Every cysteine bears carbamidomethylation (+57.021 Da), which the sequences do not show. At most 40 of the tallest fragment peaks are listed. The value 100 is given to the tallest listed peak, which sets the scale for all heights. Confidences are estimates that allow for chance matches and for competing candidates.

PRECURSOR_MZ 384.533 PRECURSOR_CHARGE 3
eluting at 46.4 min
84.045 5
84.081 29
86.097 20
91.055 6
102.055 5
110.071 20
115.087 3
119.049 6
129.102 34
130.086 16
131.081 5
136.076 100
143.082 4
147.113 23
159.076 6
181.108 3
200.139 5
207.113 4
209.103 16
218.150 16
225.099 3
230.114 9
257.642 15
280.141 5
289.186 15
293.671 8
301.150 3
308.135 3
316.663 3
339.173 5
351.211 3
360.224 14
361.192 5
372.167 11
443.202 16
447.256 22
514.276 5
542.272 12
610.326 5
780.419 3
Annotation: 147.113 -> y1 +K, 218.150 -> y2 +A, 289.186 -> y3 +A, 360.224 -> y4 +A, 447.256 -> y5 +S, 780.419 -> y8 +AVY, 372.167 -> b3 +YAH, 443.202 -> b4 +A, 542.272 -> b5 +V, 129.102 -> y1-H2O, 130.086 -> y1-NH3, 200.139 -> y2-H2O, 207.113 -> a2, 514.276 -> a5, 115.087 -> internal AA-CO, 131.081 -> internal SA-CO, 143.082 -> internal AA, 159.076 -> internal SA, 181.108 -> internal AH-CO, 209.103 -> internal AH, 230.114 -> internal SAA, 280.141 -> internal AHA, 301.150 -> internal SAAA, 84.081 -> imm K-NH3, 110.071 -> imm H, 136.076 -> imm Y
Match: YAHAVYSAAAK
How sure: 99%
Modifications: none | Elemental formula: C53H78N14O15 | Calculated mass: 1150.5771 Da | Organism: Nematostella vectensis | Measured neutral mass: 1150.577 Da

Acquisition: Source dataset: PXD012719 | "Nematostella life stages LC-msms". Derived from Nematostella vectensis. Enzyme: trypsin. The instrument in this experiment was Q Exactive; ions were fragmented by HCD.